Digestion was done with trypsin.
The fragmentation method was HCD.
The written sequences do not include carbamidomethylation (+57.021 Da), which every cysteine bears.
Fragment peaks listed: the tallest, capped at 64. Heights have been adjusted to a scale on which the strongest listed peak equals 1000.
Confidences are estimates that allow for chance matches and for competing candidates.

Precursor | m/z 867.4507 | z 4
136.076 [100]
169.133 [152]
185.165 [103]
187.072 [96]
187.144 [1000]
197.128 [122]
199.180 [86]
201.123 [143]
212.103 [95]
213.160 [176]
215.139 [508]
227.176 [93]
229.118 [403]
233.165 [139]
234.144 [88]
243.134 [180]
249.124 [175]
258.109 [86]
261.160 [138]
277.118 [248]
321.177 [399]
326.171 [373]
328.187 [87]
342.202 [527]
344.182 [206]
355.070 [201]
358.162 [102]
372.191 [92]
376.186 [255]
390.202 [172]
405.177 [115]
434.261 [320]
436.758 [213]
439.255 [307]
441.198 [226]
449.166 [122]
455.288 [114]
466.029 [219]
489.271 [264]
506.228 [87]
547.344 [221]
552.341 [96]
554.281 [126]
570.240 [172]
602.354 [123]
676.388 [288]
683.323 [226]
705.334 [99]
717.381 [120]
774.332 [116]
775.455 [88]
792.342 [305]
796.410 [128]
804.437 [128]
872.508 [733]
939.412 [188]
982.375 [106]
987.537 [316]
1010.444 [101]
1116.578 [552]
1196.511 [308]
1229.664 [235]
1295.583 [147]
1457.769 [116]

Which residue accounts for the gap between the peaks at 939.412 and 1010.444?
The gap amounts to 71.032; the matching residue is alanine (A) at residue mass 71.037.

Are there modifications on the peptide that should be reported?
Modifications to report: none.

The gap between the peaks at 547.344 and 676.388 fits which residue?
The gap amounts to 129.044; the matching residue is glutamate (E) at residue mass 129.043.

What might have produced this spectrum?
  TIEFDGEFAADVLVEFLLDLIEDPVEIISSK	0.99

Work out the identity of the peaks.
- int VL-CO, 185.165
- int GE, 187.072
- a2, 187.144
- b2-H2O, 197.128
- int LL-CO, 199.180
- int IS, 201.123
- int VL, 213.160
- b2, 215.139
- int LL, 227.176
- int VE, 229.118
- int FL-CO, 233.165
- y2, 234.144
- int IE, 243.134
- int EF-CO, 249.124
- int AAD, 258.109
- int FL, 261.160
- int EF, 277.118
- y3, 321.177
- b3-H2O, 326.171
- int DVL, 328.187
- int LVE, 342.202
- b3, 344.182
- int IED, 358.162
- int IEF-H2O, 372.191
- int VEF, 376.186
- int IEF, 390.202
- int GEFA, 405.177
- y4, 434.261
- y8 2+, 436.758
- int PVEI, 439.255
- int EDPV, 441.198
- int EFDG, 449.166
- int LLDL, 455.288
- int LVEF, 489.271
- y5, 547.344
- int PVEII, 552.341
- y6, 676.388
- b7-H2O, 774.332
- y7, 775.455
- b7, 792.342
- y8, 872.508
- b8, 939.412
- y9, 987.537
- b9, 1010.444
- y10, 1116.578
- b11, 1196.511
- y11, 1229.664
- b12, 1295.583
- y13, 1457.769

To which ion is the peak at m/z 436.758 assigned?
m/z 436.758: y8 2+, the last 8 residues (PVEIISSK), charge 2+.

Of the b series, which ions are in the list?
b2, b3, b7, b8, b9, b11 and b12.